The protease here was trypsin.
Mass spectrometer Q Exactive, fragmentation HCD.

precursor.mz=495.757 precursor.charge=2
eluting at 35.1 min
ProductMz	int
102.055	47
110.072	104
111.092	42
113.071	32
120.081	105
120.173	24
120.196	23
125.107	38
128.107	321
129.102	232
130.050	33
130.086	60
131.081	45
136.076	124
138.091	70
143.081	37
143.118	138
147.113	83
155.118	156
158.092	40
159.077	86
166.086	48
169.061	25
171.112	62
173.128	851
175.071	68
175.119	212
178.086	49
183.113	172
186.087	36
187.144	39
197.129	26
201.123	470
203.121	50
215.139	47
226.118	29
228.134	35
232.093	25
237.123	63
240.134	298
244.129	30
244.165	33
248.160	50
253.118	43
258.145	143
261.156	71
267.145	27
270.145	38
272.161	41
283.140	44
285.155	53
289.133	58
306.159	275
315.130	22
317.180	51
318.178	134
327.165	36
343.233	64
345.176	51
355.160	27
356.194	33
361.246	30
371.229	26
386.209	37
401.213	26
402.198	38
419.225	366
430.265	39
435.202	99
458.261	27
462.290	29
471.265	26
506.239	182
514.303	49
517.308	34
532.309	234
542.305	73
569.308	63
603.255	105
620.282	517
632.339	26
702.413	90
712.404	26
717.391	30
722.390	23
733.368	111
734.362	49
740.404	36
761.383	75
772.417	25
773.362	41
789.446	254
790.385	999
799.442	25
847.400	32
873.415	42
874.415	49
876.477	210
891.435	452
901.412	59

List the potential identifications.
VTGLNAEMR, 99%

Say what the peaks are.
- 175.12: y1 +R
- 306.16: y2 +M
- 435.20: y3 +E
- 506.24: y4 +A
- 620.28: y5 +N
- 733.37: y6 +L
- 790.39: y7 +G
- 891.44: y8 +T
- 201.12: b2 +VT
- 258.15: b3 +G
- 371.23: b4 +L
- 158.09: y1-NH3
- 289.13: y2-NH3
- 603.26: y5-NH3
- 773.36: y7-NH3
- 874.42: y8-NH3
- 183.11: b2-H2O
- 240.13: b3-H2O
- 173.13: a2
- 343.23: a4
- 131.08: int. TG-CO
- 143.12: int. GL-CO
- 159.08: int. TG
- 171.11: int. GL
- 186.09: int. NA
- 228.13: int. LN
- 272.16: int. TGL
- 285.16: int. GLN
- 315.13: int. NAE
- 356.19: int. GLNA
- 102.06: E immonium